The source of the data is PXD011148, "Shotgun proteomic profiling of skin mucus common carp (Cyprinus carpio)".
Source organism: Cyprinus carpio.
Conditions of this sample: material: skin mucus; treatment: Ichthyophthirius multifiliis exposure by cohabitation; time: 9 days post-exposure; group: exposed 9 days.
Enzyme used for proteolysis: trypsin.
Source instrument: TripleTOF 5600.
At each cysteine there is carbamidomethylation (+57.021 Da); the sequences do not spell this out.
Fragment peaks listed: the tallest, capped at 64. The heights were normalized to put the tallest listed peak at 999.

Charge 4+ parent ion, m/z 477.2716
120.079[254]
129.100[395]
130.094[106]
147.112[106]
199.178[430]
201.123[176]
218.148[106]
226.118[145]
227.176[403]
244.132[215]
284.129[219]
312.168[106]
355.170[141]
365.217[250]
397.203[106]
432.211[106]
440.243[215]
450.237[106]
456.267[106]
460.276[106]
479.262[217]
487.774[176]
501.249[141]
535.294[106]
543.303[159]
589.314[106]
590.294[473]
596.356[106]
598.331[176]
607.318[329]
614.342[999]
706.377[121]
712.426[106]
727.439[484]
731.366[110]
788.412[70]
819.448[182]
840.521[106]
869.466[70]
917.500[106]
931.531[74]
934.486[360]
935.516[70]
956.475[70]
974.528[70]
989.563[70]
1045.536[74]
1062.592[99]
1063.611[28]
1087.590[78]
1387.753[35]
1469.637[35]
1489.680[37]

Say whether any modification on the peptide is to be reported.
No, none to report.

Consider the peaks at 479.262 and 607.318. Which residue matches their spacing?
Gap: 128.056 | Match: glutamine (Q) | Residue mass: 128.059

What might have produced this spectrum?
ISTDKSLVKDIVQNFAK
How sure: 0.99
Other candidates: none

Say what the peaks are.
immonium F = 120.079, y1 = 147.112, b2 = 201.123, y2 = 218.148, y3 = 365.217, int(STDK) = 432.211, y4 = 479.262, b10-H2O++ = 535.294, y5-NH3 = 590.294, y16+++ = 598.331, y5 = 607.318, y6 = 706.377, y8 = 934.486, y9 = 1062.592, b10 = 1087.590

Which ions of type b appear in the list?
b2 and b10.

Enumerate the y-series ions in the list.
y1, y2, y3, y4, y5, y6, y8, y9 and y16.